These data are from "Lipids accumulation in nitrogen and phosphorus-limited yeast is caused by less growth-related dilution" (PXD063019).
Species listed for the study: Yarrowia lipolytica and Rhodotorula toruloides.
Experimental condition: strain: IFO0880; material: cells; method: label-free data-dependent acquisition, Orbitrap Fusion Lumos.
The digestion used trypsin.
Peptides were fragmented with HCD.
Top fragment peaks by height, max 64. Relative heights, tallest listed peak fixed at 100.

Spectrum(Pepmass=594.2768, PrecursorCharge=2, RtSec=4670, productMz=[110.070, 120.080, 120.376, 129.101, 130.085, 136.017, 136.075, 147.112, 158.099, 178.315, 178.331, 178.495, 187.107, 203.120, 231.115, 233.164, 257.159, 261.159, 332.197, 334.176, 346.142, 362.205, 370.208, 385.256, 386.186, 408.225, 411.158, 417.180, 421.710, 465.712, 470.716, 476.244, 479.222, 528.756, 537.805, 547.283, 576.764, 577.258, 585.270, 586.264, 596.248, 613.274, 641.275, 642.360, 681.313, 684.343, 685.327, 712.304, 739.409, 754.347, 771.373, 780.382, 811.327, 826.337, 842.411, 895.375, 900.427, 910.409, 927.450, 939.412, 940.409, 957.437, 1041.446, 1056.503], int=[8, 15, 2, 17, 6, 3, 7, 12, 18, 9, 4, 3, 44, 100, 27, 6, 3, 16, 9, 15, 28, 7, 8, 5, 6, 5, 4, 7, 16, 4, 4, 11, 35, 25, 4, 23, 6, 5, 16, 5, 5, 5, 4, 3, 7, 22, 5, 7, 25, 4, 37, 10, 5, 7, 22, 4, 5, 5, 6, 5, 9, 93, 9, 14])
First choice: MVDASHANSQK, confident, 99%
Mods: none; Molecular formula: C47H78N16O18S; Bond coverage: 9 of 10; Cleavage: one end was not made by the enzyme
Interpreted peaks:
Imm-H: 110.07
y1-H2O: 129.10
y1-NH3: 130.09
y1: 147.11
a2: 203.12
b2: 231.12
y2-H2O: 257.16
b3: 346.14
y3: 362.21
y7^2: 386.19
b4: 417.18
y8^2: 421.71
y9-NH3^2: 470.72
y4: 476.24
y9^2: 479.22
y10^2: 528.76
y5: 547.28
prec-H2O^2: 585.27
a6: 613.27
b6: 641.28
y6: 684.34
b7: 712.30
y7-NH3: 754.35
y7: 771.37
b8: 826.34
y8: 842.41
b9-H2O: 895.38
y9-H2O: 939.41
y9-NH3: 940.41
y9: 957.44
b10: 1041.45
y10: 1056.50